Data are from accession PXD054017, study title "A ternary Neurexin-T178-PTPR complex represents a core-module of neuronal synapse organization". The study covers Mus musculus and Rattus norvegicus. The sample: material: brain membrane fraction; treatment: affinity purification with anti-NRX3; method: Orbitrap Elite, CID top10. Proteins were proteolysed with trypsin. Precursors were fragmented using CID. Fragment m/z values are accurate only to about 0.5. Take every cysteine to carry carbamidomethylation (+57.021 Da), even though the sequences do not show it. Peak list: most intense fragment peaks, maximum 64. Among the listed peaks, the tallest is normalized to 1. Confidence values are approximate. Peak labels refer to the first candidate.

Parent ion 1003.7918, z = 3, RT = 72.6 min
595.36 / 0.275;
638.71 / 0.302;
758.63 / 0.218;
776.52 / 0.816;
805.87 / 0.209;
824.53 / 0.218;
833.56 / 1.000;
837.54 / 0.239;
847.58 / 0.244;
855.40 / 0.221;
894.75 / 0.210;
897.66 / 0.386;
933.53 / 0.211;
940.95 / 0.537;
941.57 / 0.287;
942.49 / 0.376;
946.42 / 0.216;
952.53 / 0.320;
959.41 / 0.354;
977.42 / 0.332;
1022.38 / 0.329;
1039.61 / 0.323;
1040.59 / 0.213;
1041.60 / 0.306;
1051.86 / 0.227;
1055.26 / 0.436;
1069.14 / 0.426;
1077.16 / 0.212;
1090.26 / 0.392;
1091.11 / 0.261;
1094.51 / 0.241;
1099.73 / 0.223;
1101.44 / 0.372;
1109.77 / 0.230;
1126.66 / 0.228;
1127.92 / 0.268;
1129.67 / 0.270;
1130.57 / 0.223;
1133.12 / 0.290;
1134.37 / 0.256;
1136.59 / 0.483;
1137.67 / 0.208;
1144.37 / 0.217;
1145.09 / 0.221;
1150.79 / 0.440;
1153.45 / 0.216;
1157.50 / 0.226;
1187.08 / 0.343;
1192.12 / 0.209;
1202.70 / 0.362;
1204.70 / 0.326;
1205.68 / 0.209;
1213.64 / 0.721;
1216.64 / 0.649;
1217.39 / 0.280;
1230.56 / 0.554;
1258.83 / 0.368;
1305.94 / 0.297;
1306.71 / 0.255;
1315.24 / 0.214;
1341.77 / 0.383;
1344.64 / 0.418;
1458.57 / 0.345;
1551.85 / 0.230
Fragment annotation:
y15++ 833.56
y14++ 776.52
y11 1213.64
b10 1216.64
y21++ 1230.56
y20++ 1150.79
y19++ 1069.14
b11 1344.64
y16++ 897.66
y12 1341.77
b16++ 942.49
b9 1101.44
b22++ 1258.83
b12 1458.57
y9 1039.61
y8 952.53
y5 595.36
y7 837.54
y14 1551.85
y10 1126.66
b7-H2O 855.40
y15-H2O++ 824.53
b23++ 1315.24
y9 isotope 1040.59
b16-H2O++ 933.53
Hits: {"GSEYLCYDLS[Formyl]QNPIQSSSDEITLSFK": "tentative, 45%", "GS[Formyl]EYLCYDLSQNPIQSSSDEITLSFK": "doubtful, 25%", "[Formyl]-GSEYLCYDLSQNPIQSSSDEITLSFK": "doubtful, 10%"}